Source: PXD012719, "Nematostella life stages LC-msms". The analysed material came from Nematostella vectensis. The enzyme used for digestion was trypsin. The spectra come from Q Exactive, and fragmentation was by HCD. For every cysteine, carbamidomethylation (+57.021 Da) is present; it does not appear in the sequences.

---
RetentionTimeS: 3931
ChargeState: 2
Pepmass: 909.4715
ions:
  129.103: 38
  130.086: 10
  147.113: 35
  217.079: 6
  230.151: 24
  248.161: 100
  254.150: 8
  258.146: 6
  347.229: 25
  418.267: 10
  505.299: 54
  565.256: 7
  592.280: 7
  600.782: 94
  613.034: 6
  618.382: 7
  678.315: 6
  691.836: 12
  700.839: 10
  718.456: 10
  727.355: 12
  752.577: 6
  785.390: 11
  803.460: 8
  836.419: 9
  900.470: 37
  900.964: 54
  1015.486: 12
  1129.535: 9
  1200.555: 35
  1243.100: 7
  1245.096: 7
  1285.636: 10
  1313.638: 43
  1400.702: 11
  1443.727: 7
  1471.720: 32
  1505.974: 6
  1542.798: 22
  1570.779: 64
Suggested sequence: SRENINATENAISAVTK (prob. 0.99)
Elemental formula: C74H128N24O29
Precursor error: +0.3 ppm
Intensity explained: 88%
Cleavages seen: 9 of 16
Source protein: Importin-5 (NEMVEDRAFT_v1g235624, A7SKV7)
Position in protein: 950-966
Measured neutral mass: 1816.928 Da
Order taken from the database: S1-A7, T8-E9
Peak identities: 129.103: y1-H2O, 130.086: y1-NH3, 147.113: y1, 230.151: y2-H2O, 248.161: y2, 258.146: internal SAV, 347.229: y3, 418.267: y4, 505.299: y5, 565.256: b10++, 592.280: b11-NH3++, 600.782: b11++, 618.382: y6, 691.836: b13-H2O++, 700.839: b13++, 727.355: b14-H2O++, 785.390: b7, 803.460: y8, 836.419: b16++, 900.470: prec-H2O++, 900.964: prec-NH3++, 1015.486: b9, 1129.535: b10, 1200.555: b11, 1313.638: b12, 1443.727: a14, 1471.720: b14, 1570.779: b15